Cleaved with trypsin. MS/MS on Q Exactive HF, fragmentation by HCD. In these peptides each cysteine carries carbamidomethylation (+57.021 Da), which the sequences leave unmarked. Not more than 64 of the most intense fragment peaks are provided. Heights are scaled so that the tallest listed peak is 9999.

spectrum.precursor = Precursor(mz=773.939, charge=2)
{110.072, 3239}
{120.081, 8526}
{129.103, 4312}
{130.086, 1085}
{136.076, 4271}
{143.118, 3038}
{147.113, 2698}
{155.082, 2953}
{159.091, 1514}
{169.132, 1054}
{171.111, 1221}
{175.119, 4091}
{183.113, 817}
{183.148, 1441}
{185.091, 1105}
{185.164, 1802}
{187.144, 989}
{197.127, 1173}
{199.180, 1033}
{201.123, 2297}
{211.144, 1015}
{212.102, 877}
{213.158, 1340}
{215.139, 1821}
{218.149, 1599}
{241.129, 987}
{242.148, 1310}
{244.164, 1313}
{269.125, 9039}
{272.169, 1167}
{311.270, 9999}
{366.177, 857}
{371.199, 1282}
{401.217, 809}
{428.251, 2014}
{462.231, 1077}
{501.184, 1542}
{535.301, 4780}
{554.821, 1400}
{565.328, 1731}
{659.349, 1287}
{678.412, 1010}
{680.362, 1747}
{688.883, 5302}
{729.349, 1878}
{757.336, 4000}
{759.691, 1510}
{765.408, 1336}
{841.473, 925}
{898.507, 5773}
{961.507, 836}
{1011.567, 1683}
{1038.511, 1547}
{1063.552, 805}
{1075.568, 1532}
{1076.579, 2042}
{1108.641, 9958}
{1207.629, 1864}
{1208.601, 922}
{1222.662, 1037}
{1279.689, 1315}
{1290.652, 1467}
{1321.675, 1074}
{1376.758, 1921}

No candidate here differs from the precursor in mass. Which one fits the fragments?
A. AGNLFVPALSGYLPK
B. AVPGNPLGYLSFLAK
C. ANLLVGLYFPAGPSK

Best fit: B
How many b and y ions does each candidate match? 2 for A, 13 for B and 1 for C.

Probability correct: 0.99
Peak assignments:
147.11 y1 +K
218.15 y2 +A
565.33 y5 +SFL
678.41 y6 +L
841.47 y7 +Y
898.51 y8 +G
1108.64 y10 +PL
554.82 y10++
1222.66 y11 +N
1279.69 y12 +G
1376.76 y13 +P
688.88 y13++
171.11 b2 +AV
129.10 y1-H2O
130.09 y1-NH3
201.12 y2-NH3
680.36 y13-NH3++
143.12 a2
765.41 precursor-NH3++
269.13 internal PGN
366.18 internal PGNP
120.08 imm. F
136.08 imm. Y